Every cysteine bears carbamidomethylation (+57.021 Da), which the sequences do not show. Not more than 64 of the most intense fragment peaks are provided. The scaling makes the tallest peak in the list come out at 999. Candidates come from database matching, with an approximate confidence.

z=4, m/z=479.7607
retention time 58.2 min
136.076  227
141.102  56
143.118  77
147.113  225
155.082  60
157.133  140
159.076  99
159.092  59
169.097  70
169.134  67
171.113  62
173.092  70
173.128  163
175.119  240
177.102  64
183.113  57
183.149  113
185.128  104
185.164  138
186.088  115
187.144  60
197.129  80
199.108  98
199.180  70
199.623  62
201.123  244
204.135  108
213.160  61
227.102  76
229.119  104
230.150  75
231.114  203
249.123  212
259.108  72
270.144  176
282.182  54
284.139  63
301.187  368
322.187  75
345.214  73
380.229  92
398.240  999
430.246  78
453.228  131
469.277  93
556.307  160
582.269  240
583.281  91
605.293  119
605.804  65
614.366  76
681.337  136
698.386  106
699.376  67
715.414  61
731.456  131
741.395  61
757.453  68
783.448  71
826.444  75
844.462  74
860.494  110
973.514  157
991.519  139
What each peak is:
* 147.113 = y1 +K
* 204.135 = y2 +G
* 301.187 = y3 +P
* 398.240 = y4 +P
* 199.623 = y4++
* 469.277 = y5 +A
* 556.307 = y6 +S
* 741.395 = y8 +GQ
* 844.462 = b8
* 991.519 = b9 +F
* 380.229 = y4-H2O
* 270.144 = y6-NH3++
* 259.108 = b2-H2O
* 698.386 = b6-H2O
* 699.376 = b6-NH3
* 826.444 = b8-H2O
* 973.514 = b9-H2O
* 249.123 = a2
* 282.182 = int. PIA
Match: EFTKPIAGFIAGQSAPPGK
Match probability: 99%
Competing matches: none in contention
Elemental formula: C89H138N22O25 | Monoisotopic mass: 1915.0203 Da | Explained intensity: 42% | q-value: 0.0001 | Species: Myxococcus xanthus | Stretches of unproven order: E1-G8, I10-A11, G12-Q13

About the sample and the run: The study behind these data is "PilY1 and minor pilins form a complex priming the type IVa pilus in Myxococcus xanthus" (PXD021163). Species sampled: Myxococcus xanthus DK 1622. Recorded for this sample: strain: DK1622 derivative. The protease here was trypsin. The spectra were recorded on Q Exactive.